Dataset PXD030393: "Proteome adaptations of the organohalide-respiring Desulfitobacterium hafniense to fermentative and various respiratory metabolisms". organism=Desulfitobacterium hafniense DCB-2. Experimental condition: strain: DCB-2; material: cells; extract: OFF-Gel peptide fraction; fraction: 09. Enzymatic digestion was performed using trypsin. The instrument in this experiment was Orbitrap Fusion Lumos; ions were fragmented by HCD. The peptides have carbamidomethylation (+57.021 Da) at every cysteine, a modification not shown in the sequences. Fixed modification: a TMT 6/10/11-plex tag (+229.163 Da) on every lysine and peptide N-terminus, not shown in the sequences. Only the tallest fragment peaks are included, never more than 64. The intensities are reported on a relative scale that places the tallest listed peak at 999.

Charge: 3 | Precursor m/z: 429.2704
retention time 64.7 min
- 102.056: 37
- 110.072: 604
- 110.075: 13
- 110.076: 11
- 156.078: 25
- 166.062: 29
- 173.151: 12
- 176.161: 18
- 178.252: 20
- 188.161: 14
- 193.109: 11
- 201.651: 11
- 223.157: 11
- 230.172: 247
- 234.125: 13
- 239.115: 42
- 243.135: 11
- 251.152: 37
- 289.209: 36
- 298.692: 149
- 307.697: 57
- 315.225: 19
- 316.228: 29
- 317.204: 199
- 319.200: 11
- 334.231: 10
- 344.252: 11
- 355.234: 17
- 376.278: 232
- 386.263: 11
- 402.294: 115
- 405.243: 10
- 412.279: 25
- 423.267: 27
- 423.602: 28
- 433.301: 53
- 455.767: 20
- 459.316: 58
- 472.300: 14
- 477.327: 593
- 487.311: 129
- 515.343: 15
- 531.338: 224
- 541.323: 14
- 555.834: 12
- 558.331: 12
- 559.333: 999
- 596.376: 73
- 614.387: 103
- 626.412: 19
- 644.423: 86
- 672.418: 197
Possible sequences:
#1 SIEIHTK - firm
Modifications: only the fixed ones; Theoretical neutral mass: 1284.7807 Da; Cleavages seen: 5 of 6; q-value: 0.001
Peaks accounted for: imm E at 102.056, imm H at 110.072, internal-IH-CO at 223.157, tag ion at 230.172, internal-HT at 239.115, internal-IE at 243.135, internal-IH at 251.152, a1 at 289.209, y3-H2O++ at 298.692, y3++ at 307.697, b1 at 317.204, y4-H2O++ at 355.234, y1 at 376.278, a2 at 402.294, b5++ at 405.243, b2-H2O at 412.279, precursor-H2O+++ at 423.267, precursor-H2O+++ isotope at 423.602, b6++ at 455.767, y2-H2O at 459.316, y2 at 477.327, a3 at 531.338, b3-H2O at 541.323, b3 at 559.333, y3-H2O at 596.376, y3 at 614.387, a4 at 644.423, b4 at 672.418